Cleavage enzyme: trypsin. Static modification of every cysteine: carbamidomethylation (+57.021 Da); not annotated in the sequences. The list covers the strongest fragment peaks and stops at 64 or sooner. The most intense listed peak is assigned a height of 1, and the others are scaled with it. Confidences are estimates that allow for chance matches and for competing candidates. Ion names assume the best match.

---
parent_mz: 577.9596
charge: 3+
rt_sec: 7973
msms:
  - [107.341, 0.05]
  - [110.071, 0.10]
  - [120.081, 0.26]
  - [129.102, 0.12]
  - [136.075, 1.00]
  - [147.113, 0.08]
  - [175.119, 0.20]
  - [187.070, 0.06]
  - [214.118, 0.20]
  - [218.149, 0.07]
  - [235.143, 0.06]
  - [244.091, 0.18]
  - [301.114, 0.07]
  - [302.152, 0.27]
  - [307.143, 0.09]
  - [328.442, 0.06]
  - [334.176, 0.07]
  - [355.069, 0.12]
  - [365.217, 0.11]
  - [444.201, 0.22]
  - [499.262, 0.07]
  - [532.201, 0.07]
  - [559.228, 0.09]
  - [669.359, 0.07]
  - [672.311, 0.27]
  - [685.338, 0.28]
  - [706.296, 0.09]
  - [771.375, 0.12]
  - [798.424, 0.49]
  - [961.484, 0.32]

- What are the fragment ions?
  147.113 = y1 +K; 307.143 = y2 +C; 444.201 = y3 +H; 559.228 = y4 +D; 672.311 = y5 +L; 771.375 = y6 +V; 499.262 = b4; 685.338 = b5 +W; 798.424 = b6 +L; 961.484 = b7 +Y; 129.102 = y1-H2O; 110.071 = imm(H); 136.075 = imm(Y)

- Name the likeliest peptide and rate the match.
  NIRDWLYVLDHCK (confident, 99%)